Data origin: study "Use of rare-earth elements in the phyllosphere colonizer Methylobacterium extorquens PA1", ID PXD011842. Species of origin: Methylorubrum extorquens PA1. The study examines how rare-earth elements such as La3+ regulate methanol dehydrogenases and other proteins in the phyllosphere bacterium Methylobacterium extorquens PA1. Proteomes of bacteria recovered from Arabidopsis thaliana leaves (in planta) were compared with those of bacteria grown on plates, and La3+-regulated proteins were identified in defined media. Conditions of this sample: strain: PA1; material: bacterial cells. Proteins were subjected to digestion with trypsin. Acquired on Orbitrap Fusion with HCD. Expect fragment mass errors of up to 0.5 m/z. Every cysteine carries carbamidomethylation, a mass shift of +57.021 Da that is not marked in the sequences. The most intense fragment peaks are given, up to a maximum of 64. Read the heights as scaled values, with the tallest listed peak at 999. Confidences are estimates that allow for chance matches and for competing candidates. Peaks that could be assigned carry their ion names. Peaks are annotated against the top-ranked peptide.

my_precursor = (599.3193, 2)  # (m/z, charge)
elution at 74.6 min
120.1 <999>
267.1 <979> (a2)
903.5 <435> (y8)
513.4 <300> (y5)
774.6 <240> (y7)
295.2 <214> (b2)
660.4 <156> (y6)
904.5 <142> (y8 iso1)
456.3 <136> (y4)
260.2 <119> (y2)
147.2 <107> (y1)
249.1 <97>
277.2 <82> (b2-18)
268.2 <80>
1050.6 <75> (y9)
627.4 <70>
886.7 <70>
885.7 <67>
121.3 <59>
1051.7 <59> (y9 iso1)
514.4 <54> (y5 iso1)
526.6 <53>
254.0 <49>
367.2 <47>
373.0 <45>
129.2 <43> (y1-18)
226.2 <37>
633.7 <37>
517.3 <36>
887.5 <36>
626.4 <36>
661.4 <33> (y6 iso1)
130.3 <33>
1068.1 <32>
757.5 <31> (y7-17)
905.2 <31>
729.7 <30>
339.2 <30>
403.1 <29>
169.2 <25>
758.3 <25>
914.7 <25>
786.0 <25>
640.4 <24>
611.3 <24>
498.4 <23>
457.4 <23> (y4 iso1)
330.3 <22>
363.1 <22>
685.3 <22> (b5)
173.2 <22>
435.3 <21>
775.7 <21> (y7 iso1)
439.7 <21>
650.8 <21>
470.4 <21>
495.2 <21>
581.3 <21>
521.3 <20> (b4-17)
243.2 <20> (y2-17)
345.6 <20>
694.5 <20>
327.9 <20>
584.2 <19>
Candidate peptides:
* FFENFGPVLK: 99%
Formula: C60H84N12O14
Monoisotopic mass: 1196.6230 Da
Mass error: +0.9 ppm
Bonds covered: 8 of 9
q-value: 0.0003
Protein match: Chaperone protein HtpG (htpG, A9W1H7)
Taxon: Methylorubrum extorquens
Precursor neutral mass: 1196.624 Da